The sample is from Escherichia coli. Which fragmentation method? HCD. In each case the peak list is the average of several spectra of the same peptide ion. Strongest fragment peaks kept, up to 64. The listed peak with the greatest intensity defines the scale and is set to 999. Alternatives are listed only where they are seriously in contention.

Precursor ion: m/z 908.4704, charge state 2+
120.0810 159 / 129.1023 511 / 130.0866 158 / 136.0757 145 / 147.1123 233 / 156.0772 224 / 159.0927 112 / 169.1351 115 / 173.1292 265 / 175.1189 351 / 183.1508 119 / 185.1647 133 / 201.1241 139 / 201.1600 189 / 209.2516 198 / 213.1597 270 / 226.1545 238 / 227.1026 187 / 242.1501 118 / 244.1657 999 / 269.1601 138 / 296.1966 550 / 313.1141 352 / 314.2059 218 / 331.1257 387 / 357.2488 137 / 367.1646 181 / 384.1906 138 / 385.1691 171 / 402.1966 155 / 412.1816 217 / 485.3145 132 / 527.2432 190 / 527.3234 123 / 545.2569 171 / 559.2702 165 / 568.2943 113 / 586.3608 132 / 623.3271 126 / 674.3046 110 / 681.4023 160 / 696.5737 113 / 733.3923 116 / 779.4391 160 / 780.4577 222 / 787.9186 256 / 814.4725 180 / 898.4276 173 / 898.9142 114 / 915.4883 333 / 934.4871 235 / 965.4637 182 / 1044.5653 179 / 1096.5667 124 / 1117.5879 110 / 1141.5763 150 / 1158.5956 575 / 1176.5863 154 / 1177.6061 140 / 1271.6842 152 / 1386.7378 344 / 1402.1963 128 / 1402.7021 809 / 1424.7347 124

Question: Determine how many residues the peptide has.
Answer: 17 residues long.

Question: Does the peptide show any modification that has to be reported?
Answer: Yes, this peptide carries methylation on T6.

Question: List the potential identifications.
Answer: GGDTVT(+14.02)LNETDLTQIPK
Conf.: almost certain, 99%

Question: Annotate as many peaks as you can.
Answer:
244.1657  y2
1158.5956  y10
129.1023  y1-H2O
331.1257  b4
313.1141  b4-H2O
1386.7378  y12
226.1545  y2-H2O
147.1123  y1
412.1816  b5-H2O
527.2432  b6-H2O
814.4725  y7
1044.5653  y9
545.2569  b6
130.0866  y1-NH3
1271.6842  y11
1141.5763  y10-NH3
357.2488  y3
485.3145  y4
586.3608  y5

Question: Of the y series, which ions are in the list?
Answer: y1, y2, y3, y4, y5, y7, y9, y10, y11 and y12.

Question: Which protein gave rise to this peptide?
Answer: Acid stress chaperone HdeB (hdeB, P0AET2), residues 66 to 82.

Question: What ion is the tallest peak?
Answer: The signal at m/z 244.1657 corresponds to y2, namely the last 2 residues (PK), charge 1+.